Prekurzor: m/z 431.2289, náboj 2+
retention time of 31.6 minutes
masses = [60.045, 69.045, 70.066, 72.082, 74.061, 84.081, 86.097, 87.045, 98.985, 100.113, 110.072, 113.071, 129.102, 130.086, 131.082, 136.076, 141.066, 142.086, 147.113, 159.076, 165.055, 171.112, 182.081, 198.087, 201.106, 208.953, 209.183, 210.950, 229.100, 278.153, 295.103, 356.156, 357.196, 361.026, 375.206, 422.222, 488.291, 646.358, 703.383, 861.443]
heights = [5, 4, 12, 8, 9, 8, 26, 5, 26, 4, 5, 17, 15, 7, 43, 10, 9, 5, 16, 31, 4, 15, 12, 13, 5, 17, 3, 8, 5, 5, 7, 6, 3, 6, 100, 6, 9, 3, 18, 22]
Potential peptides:
1. GTGSAIPMK | 99%
Mods: none
Elemental formula: C36H64N10O12S
Calculated mass: 860.4426 Da
Mass error: +0.8 ppm
Cleavages seen: 6 of 8
Protein's organism: Homo sapiens
Precursor neutral mass: 860.443 Da
Assigned peaks: imm. S at 60.05, imm. P at 70.07, imm. T at 74.06, imm. K-NH3 at 84.08, imm. L/I at 86.10, y1-H2O at 129.10, y1-NH3 at 130.09, a2 at 131.08, b2-H2O at 141.07, y1 at 147.11, b2 at 159.08, b3-H2O at 198.09, int(PM-CO) at 201.11, int(PM) at 229.10, y2 at 278.15, b5-H2O at 356.16, y3-H2O at 357.20, y3 at 375.21, prec-H2O 2+ at 422.22, y4 at 488.29, y6 at 646.36, y7 at 703.38

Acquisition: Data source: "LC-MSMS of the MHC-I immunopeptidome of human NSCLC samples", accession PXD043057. Material from Homo sapiens was analysed. Frozen tumor tissue homogenized in CHAPS lysis buffer; MHC I complexes immunoprecipitated with W6/32 antibody beads, acid-eluted, peptides desalted on C18 stage tips; label-free nanoLC-MS/MS (C18, positive mode) on Q Exactive HF or Orbitrap Exploris 480. Note that the peptides were measured with no protease digestion.